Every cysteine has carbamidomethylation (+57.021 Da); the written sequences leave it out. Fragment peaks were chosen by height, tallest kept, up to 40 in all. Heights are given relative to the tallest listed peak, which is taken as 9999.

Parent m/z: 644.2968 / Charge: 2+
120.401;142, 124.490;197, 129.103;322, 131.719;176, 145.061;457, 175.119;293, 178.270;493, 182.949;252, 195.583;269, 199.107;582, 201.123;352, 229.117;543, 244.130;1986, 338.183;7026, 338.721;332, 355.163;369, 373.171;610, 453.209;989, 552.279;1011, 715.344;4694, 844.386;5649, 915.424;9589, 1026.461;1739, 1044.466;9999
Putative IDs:
- SGVEAEYVDYR (99%)
Theoretical neutral mass: 1286.5779 Da | Precursor error: +0.9 ppm | Matched intensity: 94% | Backbone bonds with an ion: 9 of 10 | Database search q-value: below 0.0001 | Protein match: Phosphoribosylformylglycinamidine synthase subunit PurQ (purQ, P65904)
Ions assigned:
175.119	y1
338.183	y2
453.209	y3
552.279	y4
715.344	y5
844.386	y6
915.424	y7
1044.466	y8
145.061	b2
244.130	b3
373.171	b4
1026.461	y8-H2O
355.163	b4-H2O
201.123	internal VE-CO
229.117	internal VE

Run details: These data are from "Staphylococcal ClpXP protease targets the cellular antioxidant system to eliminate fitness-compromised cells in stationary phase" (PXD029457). Source species: Staphylococcus aureus. Enzyme used for proteolysis: trypsin. Instrument: Orbitrap Fusion Lumos.